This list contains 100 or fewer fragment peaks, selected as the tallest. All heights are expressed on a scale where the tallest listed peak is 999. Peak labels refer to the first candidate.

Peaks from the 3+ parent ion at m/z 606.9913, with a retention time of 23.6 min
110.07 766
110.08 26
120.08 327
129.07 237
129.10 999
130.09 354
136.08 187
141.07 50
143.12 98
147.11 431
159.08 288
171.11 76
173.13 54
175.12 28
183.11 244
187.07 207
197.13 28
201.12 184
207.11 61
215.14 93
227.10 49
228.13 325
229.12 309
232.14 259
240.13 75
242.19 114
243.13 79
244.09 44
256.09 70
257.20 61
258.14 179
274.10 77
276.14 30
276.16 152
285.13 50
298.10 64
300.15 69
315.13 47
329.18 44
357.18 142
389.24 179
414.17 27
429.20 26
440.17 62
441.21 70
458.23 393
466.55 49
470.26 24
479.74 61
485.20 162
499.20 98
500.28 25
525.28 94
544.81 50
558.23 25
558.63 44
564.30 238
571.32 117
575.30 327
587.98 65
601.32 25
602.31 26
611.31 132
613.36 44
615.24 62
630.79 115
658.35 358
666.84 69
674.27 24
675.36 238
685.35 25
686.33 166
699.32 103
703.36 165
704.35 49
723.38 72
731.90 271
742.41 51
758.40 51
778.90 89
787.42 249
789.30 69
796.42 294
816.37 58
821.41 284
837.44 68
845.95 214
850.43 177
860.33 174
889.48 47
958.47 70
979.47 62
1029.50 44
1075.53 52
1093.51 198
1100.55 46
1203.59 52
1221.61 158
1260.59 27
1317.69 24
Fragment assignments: [(120.08, "Imm-F"), (129.07, "b2"), (129.10, "y1-H2O"), (130.09, "y1-NH3"), (147.11, "y1"), (228.13, "b3"), (258.14, "y2-H2O"), (276.16, "y2"), (300.15, "int. AVE"), (315.13, "int. QGE"), (329.18, "a4"), (357.18, "b4"), (389.24, "y3"), (429.20, "int. GELE"), (470.26, "b5"), (500.28, "int. KKNE"), (564.30, "y14 3+"), (575.30, "y5"), (587.98, "y15 3+"), (601.32, "parent-NH3 3+"), (611.31, "y10 2+"), (666.84, "y11-NH3 2+"), (675.36, "y11 2+"), (685.35, "y6-H2O"), (686.33, "y6-NH3"), (703.36, "y6"), (723.38, "y12-NH3 2+"), (731.90, "y12 2+"), (787.42, "y13-H2O 2+"), (796.42, "y13 2+"), (837.44, "y14-NH3 2+"), (845.95, "y14 2+"), (850.43, "y7"), (979.47, "y8"), (1093.51, "y9"), (1203.59, "y10-H2O"), (1221.61, "y10")]
Leading candidate: GAVELKKNEFQGELEK - confident, 99%
Chemical formula: C80H131N21O27
Error: -0.1 ppm
Intensity explained: 50%
Protein: Golgi membrane protein 1 (GOLM1, Q8NBJ4)
Residues: 61-76
Species: Homo sapiens
Observed mass: 1817.952 Da
Order not fixed by the main ion series: G12-E13
Likely co-fragmented peptide: DASFHC[+57.0215]AAHYSLPEGR [z=3] - y1 175.12, b2 187.07, y2 232.14, b3 274.10, y4 458.23, b5 558.23, y5 571.32, y6 658.35, b7 789.30, y7 821.41, b8 860.33, y8 958.47, y10 1100.55

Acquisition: Species of origin: Homo sapiens. The study characterises the normal human urinary proteome and endogenous peptidome as a reference for biomarker discovery. Urine from six healthy individuals was separated by ultrafiltration into a protein fraction and an endogenous peptide fraction, which were each fractionated and analysed by LC-MS/MS in duplicate injections. Experimental condition: material: urine; clinical group: healthy; extract: protein fraction (ultrafiltration retentate, digested); fraction: fraction 7-9; method: LC-MS/MS, Q Exactive. Fragmentation: HCD.